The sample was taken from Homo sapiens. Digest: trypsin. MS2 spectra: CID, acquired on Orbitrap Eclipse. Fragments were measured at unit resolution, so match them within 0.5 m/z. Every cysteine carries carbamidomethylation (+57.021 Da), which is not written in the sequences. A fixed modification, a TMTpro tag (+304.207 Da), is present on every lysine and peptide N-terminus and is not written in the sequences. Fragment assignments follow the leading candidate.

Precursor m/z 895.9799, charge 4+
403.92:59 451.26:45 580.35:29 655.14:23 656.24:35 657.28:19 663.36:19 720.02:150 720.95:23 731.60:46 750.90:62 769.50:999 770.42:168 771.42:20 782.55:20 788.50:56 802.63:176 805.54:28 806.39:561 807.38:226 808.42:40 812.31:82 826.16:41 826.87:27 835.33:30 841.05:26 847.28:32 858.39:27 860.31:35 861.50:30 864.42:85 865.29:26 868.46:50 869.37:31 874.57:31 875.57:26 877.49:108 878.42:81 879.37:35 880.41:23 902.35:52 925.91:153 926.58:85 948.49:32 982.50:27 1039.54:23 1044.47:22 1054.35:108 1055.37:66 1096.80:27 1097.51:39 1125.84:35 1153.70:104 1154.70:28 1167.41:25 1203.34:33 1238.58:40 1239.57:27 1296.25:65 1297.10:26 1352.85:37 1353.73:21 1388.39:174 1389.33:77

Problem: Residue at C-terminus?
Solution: That is lysine (K).

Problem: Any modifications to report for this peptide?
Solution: Nope.

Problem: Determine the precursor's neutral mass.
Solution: 3579.890 Da, which is the difference m/z − 1.00728 multiplied by 4.

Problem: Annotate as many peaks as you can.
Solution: 769.50 [b8^2], 806.39 [y4], 807.38 [y4+i], 1388.39 [b20^2], 720.02 [b7^2], 877.49 [y5], 1153.70 [b15^2], 1296.25 [b18^2], 451.26 [y1], 1238.58 [b17^2], 1352.85 [b19^2], 580.35 [y2], 1039.54 [b13^2]

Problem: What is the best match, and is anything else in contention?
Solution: KGEQCNIVPDNVDDIVADLAPEEK
Reliability: 0.99

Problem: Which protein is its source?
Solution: Spondin-1 (SPON1, Q9HCB6), residues 411 to 434.

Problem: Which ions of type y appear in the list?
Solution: y1, y2, y4 and y5.

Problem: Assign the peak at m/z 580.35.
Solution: Peak at m/z 580.35, assigned y2: the last 2 residues (EK), charge 1+.